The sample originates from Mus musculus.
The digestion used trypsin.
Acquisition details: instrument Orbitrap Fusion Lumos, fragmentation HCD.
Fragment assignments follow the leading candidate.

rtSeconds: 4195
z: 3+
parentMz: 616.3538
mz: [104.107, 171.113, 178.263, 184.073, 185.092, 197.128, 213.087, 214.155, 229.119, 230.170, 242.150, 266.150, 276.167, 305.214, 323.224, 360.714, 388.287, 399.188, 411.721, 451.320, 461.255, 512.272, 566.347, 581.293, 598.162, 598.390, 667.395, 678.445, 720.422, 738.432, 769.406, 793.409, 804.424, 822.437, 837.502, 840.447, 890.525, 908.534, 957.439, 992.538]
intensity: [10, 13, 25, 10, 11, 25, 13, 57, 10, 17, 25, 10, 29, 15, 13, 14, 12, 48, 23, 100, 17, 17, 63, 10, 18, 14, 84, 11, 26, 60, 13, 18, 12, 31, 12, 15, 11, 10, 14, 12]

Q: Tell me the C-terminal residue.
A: K, lysine.

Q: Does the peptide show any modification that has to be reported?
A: Yes - a TMTpro tag on K15.

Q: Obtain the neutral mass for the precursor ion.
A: First m/z − 1.00728, then × 3: 1846.040 Da.

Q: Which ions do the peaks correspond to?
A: 171.113 int(VA); 185.092 int(PS); 214.155 a2; 229.119 int(DI); 242.150 b2; 305.214 tag ion; 360.714 y4-H2O^2+; 399.188 int(PSVD); 451.320 y1; 512.272 int(PSVDI); 566.347 y2; 667.395 y3; 720.422 y4-H2O; 738.432 y4; 822.437 b8-H2O; 837.502 y5; 840.447 b8; 890.525 y6-H2O; 908.534 y6; 992.538 b10-H2O

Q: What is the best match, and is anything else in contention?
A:
#1 QLPSVDISVAVATDK(tmtpro) (prob. 99%)